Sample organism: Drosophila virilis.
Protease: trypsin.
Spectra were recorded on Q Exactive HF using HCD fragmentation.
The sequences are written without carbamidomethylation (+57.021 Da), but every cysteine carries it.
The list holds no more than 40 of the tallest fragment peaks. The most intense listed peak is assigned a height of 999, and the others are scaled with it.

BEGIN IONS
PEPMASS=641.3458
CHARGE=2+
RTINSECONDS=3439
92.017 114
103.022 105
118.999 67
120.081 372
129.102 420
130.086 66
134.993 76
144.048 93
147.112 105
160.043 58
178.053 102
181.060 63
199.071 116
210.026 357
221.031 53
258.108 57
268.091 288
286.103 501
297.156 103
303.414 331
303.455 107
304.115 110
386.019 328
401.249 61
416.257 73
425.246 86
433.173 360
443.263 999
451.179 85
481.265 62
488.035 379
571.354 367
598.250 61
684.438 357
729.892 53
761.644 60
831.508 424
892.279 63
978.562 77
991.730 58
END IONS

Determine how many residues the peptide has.
Its length is 12 residues.

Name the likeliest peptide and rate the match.
  (+42.01)-SSSFFLKPGAAK (0.99)

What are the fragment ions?
- immonium F, 120.08
- y1-H2O, 129.10
- y1-NH3, 130.09
- y1, 147.11
- b2-H2O, 199.07
- b3-H2O, 286.10
- internal PGAA, 297.16
- b3, 304.12
- y8^2+, 416.26
- b4-H2O, 433.17
- y5, 443.26
- b4, 451.18
- y6, 571.35
- b5, 598.25
- y7, 684.44
- y8, 831.51

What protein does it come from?
Uncharacterized protein (Dvir\GJ21560, B4LJT4), residues 2 to 13.

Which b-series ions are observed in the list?
b3, b4 and b5.

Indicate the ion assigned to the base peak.
m/z 443.263 corresponds to y5, i.e. the last 5 residues (PGAAK), charge 1+.